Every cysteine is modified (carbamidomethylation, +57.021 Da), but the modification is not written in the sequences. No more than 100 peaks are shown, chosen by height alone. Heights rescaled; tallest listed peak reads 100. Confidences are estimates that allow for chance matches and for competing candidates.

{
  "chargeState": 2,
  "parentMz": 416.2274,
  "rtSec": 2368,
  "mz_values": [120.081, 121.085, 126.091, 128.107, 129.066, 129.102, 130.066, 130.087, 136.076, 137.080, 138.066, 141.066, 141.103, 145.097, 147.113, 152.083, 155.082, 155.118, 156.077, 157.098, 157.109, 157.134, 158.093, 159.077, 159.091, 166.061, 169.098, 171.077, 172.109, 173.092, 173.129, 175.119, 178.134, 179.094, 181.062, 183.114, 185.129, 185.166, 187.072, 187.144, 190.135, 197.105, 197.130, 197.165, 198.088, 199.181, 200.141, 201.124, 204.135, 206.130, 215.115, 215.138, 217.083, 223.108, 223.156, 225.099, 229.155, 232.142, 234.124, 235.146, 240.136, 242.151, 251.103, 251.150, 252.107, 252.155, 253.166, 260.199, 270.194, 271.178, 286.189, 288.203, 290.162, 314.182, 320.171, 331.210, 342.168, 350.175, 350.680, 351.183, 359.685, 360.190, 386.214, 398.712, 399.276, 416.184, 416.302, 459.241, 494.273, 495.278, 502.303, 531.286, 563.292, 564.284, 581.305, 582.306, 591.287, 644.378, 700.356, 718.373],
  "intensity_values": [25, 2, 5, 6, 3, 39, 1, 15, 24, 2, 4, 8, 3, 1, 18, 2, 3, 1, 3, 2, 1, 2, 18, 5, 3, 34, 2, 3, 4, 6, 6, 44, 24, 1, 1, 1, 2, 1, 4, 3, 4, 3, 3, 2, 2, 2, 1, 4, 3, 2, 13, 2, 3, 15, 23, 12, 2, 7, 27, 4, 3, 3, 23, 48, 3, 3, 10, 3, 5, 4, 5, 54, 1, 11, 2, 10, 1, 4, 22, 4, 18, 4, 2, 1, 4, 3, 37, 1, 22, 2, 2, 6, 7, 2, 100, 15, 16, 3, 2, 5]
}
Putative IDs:
- LHSYVGR (0.99)
Molecular formula: C37H58N12O10 | Calculated monoisotopic mass: 830.4399 Da | Precursor mass error: +0.4 ppm | Share of listed intensity explained: 54% | Bonds covered: 6 of 6 | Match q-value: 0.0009 | From protein: Large ribosomal subunit protein bL20 (rplT, Q73KR3) | Taxon: Treponema denticola | Measured neutral mass: 830.440 Da | Termini: one end was not made by the enzyme
Explained peaks: 129.102: VG-CO internal, 136.076: Imm-Y, 137.080: Imm-Y M+1, 157.098: VG internal, 157.109: y1-H2O, 158.093: y1-NH3, 175.119: y1, 197.105: HS-CO internal, 215.115: y2-NH3, 223.108: SY-CO internal, 223.156: a2, 225.099: HS internal, 232.142: y2, 251.103: SY internal, 251.150: b2, 252.107: SY internal M+1, 252.155: b2 M+1, 314.182: y3-NH3, 320.171: b3-H2O, 331.210: y3, 350.175: SYV internal, 350.680: y6-H2O++, 351.183: y6-H2O++ M+1, 359.685: y6++, 360.190: y6++ M+1, 494.273: y4, 495.278: y4 M+1, 563.292: y5-H2O, 564.284: y5-NH3, 581.305: y5, 582.306: y5 M+1, 700.356: y6-H2O

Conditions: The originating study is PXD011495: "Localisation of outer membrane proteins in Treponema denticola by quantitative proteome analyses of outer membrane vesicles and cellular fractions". Sample: Treponema denticola ATCC 35405. Sample details: strain: ATCC 35405. Protease for the digest: trypsin. Note that the data were acquired on Q Exactive with HCD fragmentation.